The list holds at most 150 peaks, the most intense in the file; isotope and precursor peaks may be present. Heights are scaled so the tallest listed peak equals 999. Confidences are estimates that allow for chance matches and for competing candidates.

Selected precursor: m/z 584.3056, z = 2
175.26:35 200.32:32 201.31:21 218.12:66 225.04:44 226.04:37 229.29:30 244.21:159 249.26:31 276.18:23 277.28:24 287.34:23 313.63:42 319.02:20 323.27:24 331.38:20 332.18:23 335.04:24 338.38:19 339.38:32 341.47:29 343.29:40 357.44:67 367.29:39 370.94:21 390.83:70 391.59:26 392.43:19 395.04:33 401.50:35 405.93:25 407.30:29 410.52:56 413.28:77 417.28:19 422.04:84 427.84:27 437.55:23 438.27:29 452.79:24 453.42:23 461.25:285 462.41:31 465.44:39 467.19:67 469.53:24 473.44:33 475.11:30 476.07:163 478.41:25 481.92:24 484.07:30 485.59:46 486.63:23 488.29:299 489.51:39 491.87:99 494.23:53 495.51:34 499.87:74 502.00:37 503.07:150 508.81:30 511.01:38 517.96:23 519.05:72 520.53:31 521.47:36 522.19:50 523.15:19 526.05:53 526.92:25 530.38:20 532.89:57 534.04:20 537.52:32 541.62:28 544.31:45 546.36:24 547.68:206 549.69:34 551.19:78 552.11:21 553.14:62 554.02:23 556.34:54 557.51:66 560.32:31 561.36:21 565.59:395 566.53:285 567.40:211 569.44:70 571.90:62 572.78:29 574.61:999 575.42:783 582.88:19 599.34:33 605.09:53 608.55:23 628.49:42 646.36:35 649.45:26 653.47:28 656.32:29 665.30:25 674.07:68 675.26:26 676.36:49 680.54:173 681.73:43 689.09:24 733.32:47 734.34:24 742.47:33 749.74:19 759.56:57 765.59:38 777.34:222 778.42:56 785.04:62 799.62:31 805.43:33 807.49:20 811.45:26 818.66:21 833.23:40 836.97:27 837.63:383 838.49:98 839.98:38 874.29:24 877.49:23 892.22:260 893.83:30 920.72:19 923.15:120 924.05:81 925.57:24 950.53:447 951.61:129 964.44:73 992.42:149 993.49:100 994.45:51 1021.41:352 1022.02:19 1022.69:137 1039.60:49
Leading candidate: SREDSVYLAK
Estimated probability: 98%
Mods: none; Chemical formula: C50H82N14O18; Monoisotopic mass: 1166.5932 Da; Error: +3.0 ppm; Bond coverage: 5 of 9; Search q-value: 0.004; Taxon: Serendipita vermifera; Stretches of unproven order: S1-R2, E3-D4, S5-Y7
Fragment annotation: 218.12 [y2], 244.21 [b2], 331.38 [y3], 488.29 [b4], 680.54 [y6], 681.73 [y6 13C], 777.34 [y7-H2O], 837.63 [b7], 838.49 [b7 13C], 950.53 [b8], 951.61 [b8 13C], 1021.41 [b9]

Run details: Source organism: Serendipita vermifera MAFF 305830. Experimental condition: method: 2D LC-MS/MS, LTQ Orbitrap. Protease used: trypsin. Fragment m/z values are accurate only to about 0.5.